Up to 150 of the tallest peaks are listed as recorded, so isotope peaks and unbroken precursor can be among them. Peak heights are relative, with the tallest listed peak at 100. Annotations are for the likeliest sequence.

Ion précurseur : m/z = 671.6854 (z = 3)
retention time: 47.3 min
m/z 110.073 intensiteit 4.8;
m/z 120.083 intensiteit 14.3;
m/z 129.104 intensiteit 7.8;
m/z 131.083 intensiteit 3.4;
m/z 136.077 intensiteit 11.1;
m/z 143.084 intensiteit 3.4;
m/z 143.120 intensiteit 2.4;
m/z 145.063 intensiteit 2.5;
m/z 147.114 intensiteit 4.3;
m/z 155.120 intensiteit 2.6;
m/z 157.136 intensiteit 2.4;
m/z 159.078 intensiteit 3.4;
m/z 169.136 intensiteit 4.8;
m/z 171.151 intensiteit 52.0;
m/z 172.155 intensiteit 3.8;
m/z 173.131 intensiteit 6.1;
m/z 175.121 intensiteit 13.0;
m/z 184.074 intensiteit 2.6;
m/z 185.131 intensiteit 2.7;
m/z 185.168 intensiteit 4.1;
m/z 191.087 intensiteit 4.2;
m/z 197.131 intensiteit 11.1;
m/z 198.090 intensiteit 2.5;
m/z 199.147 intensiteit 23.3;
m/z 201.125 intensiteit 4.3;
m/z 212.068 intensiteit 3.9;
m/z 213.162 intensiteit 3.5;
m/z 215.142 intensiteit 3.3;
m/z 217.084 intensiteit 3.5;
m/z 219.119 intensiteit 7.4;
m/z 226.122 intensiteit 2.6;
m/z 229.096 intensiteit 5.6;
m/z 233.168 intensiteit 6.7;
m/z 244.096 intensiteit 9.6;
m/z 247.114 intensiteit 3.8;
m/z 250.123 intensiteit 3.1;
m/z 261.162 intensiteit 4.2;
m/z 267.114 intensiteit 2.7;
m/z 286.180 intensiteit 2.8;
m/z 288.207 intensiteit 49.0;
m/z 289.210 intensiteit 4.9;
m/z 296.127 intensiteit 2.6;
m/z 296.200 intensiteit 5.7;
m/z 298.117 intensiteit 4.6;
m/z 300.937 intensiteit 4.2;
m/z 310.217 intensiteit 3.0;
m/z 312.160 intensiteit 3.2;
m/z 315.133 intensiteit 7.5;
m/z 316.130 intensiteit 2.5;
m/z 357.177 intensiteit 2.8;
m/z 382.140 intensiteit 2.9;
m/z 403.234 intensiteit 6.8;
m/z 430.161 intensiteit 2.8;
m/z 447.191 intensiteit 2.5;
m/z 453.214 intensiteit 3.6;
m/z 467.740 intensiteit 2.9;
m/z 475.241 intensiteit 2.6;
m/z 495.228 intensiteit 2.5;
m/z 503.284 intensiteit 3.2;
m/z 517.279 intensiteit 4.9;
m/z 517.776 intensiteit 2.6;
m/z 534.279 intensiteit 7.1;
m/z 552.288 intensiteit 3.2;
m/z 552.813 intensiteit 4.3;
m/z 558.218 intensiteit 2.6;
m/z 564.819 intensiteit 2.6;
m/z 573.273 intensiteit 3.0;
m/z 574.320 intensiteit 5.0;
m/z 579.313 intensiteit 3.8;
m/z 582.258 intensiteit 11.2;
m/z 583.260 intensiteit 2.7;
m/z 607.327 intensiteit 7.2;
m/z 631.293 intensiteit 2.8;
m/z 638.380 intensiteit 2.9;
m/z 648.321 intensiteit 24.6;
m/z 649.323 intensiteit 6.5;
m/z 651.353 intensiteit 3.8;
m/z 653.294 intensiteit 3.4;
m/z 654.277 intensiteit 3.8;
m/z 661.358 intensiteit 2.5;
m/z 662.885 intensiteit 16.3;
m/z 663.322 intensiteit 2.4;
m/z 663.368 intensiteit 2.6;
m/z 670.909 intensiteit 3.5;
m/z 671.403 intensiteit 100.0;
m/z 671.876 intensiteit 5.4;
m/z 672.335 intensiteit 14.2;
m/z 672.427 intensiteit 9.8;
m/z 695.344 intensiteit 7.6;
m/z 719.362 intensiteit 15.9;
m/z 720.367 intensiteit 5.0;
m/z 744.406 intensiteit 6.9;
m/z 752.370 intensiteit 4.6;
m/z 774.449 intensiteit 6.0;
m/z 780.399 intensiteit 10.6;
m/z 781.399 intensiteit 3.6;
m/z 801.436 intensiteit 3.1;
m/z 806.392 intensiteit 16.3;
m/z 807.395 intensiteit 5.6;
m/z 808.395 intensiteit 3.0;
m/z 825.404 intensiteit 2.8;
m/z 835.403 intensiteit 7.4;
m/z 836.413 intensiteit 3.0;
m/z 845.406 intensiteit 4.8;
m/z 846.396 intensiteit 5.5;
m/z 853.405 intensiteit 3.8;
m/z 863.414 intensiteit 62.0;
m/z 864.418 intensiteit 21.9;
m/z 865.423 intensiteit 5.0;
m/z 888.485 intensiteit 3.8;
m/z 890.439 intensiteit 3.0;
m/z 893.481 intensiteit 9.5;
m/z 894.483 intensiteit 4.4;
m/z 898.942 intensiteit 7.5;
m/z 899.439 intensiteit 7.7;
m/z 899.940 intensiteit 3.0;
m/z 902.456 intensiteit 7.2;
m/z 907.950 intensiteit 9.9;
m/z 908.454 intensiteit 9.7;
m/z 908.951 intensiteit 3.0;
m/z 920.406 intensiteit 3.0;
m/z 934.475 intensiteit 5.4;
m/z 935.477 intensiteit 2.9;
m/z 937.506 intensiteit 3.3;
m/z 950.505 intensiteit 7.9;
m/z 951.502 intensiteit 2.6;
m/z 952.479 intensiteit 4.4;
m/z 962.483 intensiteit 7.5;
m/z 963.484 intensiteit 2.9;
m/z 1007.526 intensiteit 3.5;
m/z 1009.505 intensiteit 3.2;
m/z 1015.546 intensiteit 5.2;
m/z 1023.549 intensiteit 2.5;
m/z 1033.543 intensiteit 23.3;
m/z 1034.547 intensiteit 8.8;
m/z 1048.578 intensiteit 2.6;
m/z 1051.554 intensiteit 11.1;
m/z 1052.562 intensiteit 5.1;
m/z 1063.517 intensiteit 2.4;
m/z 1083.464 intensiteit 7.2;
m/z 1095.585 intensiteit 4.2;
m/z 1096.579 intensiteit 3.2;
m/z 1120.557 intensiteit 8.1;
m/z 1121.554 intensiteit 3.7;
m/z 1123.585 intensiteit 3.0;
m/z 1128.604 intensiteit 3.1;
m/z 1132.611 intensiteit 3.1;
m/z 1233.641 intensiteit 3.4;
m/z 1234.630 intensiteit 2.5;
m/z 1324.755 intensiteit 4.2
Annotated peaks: 175.12 = y1+; 288.21 = y2+; 403.23 = y3+; 534.28 = y4+; 648.32 = y5+; 719.36 = y6+; 806.39 = y7+; 863.41 = y8+; 962.48 = y9+; 1120.56 = y11+; 1233.64 = y12+; 907.95 = y17++; 199.15 = b2+; 286.18 = b3+; 651.35 = b6+; 780.40 = b7+; 893.48 = b8+; 950.51 = b9+; 1051.55 = b10+; 631.29 = y5-NH3+; 845.41 = y8-H2O+; 846.40 = y8-NH3+; 898.94 = y17-H2O++; 1033.54 = b10-H2O+; 517.28 = b10-H2O++; 1132.61 = b11-H2O+; 171.15 = a2+; 131.08 = GT-CO internal; 145.06 = GS internal; 159.08 = GT internal; 173.13 = SI-CO internal; 201.13 = SI internal; 267.11 = HE internal; 382.14 = DHE internal; 453.21 = SIDH internal; 495.23 = IDHE internal; 110.07 = Imm-H; 172.16 = a2+ isotope; 289.21 = y2+ isotope; 517.78 = b10-H2O++ isotope; 649.32 = y5+ isotope; 720.37 = y6+ isotope; 781.40 = b7+ isotope; 807.40 = y7+ isotope; 808.40 = y7+ 2nd isotope; 864.42 = y8+ isotope; 865.42 = y8+ 2nd isotope; 894.48 = b8+ isotope; 899.44 = y17-H2O++ isotope; 899.94 = y17-H2O++ 2nd isotope; 908.45 = y17++ isotope; 908.95 = y17++ 2nd isotope; 951.50 = b9+ isotope; 963.48 = y9+ isotope; 1034.55 = b10-H2O+ isotope; 1052.56 = b10+ isotope; 1121.55 = y11+ isotope
Suggested sequence: VVSIDHEIGTVGSANMDIR (confidence 99%)
Modified residues: none; Chemical formula: C84H141N25O30S; Bond coverage: 15 of 18; Neutral mass: 2012.034 Da; Residues the ladder does not order: I4-H6

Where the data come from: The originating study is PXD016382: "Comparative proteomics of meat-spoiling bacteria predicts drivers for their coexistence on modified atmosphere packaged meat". Experimental condition: material: bacterial cells; medium: meat simulation medium; time: exponential growth phase. Enzymatic digestion was performed using trypsin. Recorded with HCD fragmentation (instrument: Q Exactive HF-X).